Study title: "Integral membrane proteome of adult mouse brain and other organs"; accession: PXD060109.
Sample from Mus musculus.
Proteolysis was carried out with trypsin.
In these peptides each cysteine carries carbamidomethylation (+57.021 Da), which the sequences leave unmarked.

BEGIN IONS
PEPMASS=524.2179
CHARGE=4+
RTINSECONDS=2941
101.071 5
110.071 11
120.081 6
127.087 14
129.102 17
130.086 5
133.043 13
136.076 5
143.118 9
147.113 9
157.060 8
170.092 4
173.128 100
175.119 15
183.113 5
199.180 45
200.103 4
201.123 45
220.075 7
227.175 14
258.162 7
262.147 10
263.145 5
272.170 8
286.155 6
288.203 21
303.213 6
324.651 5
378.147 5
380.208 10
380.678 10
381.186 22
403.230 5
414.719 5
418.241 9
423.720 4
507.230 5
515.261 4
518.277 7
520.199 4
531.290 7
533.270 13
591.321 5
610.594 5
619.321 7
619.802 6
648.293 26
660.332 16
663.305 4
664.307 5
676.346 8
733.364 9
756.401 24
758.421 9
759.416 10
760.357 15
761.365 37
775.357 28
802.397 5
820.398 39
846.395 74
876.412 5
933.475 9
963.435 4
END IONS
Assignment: CSQEEHCLSSDLDDDRK
Match probability: 99%
Modified residues: only the fixed ones | Monoisotopic mass: 2092.8426 Da | Precursor error: -0.0 ppm | Explained intensity: 16% | Backbone bonds with an ion: 7 of 16 | Protein match: LIM and cysteine-rich domains protein 1 (Lmcd1, Q8VEE1) | Position in protein: 52-68 | Species: Mus musculus | Observed mass: 2092.842 Da
Fragment assignments: Imm-Q (101.071) | Imm-H (110.071) | y1-H2O (129.102) | y1-NH3 (130.086) | a1 (133.043) | y1 (147.113) | a2 (220.075) | y2 (303.213) | y5 2+ (324.651) | y3 (418.241) | y4-H2O (515.261) | y4 (533.270) | y5 (648.293) | y7 (876.412) | y8 (963.435)
Another precursor seems to contribute: LLSNTVM(ox)PR/2 at m/z 523.79, with y1 (175.119) | b2 (227.175) | y2 (272.170) | y4 (518.277) | y5 (619.321) | y6 (733.364) | y7 (820.398) | y8 (933.475)